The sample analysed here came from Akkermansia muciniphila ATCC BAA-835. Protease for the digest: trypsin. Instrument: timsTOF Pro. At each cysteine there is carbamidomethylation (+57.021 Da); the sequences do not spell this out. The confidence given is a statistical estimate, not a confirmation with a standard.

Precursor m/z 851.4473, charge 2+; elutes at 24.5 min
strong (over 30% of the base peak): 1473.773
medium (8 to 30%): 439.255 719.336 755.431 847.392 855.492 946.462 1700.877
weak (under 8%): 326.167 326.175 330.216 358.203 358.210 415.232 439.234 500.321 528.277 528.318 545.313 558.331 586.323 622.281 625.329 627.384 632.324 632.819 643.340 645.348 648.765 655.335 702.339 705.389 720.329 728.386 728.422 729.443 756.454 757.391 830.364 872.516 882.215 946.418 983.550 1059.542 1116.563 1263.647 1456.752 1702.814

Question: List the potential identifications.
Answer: DIPIFGLVQPM[Oxidation]VDGGK 99%

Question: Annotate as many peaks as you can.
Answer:
- b3, 326.175
- int(PIF), 358.210
- int(PIFG), 415.232
- b4, 439.255
- int(PIFGL), 528.318
- b5, 586.323
- y6, 622.281
- b6-H2O, 625.329
- int(PIFGLV), 627.384
- y12^2, 632.324
- b6, 643.340
- y7-CH4SO, 655.335
- y7, 719.336
- y14-H2O^2, 728.386
- y8-NH3, 830.364
- y8, 847.392
- b8, 855.492
- y9, 946.462
- b9, 983.550
- y10, 1059.542
- y11, 1116.563
- y12, 1263.647
- y14-NH3, 1456.752
- y14, 1473.773

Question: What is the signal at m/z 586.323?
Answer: The m/z 586.323 peak is b5, meaning the first 5 residues (DIPIF), charge 1+.

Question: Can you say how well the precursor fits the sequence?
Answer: Computed m/z 851.4476, giving -0.4 ppm error.

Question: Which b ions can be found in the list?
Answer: b3, b4, b5, b6, b8 and b9.